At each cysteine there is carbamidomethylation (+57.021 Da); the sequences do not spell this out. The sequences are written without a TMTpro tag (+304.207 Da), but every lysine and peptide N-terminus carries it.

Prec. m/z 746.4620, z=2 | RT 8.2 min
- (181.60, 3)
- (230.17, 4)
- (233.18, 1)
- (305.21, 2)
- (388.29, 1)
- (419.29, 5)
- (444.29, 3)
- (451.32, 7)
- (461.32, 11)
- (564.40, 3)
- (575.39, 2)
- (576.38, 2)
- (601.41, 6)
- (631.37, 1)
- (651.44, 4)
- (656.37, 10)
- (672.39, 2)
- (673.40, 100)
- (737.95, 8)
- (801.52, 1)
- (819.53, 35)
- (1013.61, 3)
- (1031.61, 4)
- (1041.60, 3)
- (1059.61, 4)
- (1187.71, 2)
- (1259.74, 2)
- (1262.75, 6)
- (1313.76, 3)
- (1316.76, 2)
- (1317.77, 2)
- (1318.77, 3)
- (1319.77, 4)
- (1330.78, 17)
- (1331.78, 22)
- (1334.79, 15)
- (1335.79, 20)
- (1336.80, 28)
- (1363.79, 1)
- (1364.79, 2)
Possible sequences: {"RPDPASLK": "high, 98%"}
Chemical formula: C54[13C]14H116N14[15N]4O18; Monoisotopic mass: 1490.9066 Da; Explained intensity: 54%; Cleavages seen: 5 of 7; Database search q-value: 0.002; From protein: Anamorsin (Ciapin1, Q8WTY4); Residues the ladder does not order: P2-D3, P4-A5
Labelled peaks: 673.40 b3, 819.53 y5, 461.32 b1, 656.37 b3-NH3, 737.95 precursor-NH3 2+, 451.32 y1, 651.44 y3, 1031.61 y7, 1013.61 a7, 1041.60 b7, 564.40 y2, 305.21 intact tag, 801.52 y5-H2O

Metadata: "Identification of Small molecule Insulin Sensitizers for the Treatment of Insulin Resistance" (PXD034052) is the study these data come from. Sample organism: Mus musculus. Recorded for this sample: multiplex: pooled TMTpro-16plex channels of mixed experimental conditions. Proteins were digested with trypsin. Tandem mass spectra were obtained on Orbitrap Eclipse by means of HCD fragmentation.